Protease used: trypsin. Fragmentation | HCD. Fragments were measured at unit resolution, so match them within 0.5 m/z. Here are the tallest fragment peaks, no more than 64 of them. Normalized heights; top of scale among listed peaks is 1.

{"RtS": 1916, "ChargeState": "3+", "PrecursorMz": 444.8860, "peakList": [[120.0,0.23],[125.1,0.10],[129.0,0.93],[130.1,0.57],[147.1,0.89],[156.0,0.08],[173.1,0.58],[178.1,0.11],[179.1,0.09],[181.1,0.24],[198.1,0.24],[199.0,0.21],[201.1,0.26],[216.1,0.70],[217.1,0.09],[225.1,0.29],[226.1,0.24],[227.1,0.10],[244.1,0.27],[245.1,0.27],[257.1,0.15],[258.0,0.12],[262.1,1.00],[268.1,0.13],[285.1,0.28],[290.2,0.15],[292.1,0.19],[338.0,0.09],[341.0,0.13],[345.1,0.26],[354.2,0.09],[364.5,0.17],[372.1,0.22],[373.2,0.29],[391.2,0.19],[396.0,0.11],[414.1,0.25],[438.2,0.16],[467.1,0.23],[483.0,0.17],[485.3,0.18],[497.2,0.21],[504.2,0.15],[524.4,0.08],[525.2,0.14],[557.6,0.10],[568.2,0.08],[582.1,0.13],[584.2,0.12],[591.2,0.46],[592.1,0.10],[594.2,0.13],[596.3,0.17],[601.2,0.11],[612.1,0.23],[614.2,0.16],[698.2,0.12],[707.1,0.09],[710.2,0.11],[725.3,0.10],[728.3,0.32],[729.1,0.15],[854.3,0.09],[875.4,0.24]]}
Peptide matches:
#1 LSQEFHSLEDK, 99%
Elemental formula: C58H89N15O21; Calculated mass: 1331.6357 Da; Cleavages seen: 8 of 10; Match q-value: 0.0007; Neutral mass: 1331.636 Da
Fragment annotation: {"y1 +K": 147.1, "y2 +D": 262.1, "y3 +E": 391.2, "y4 +L": 504.2, "y5 +S": 591.2, "y6 +H": 728.3, "y7 +F": 875.4, "y7 2+": 438.2, "b2 +LS": 201.1, "b10 2+": 594.2, "y1-H2O": 129.0, "y2-H2O": 244.1, "y2-NH3": 245.1, "y3-H2O": 373.2, "a2": 173.1, "imm. F": 120.0, "y5 13C": 592.1}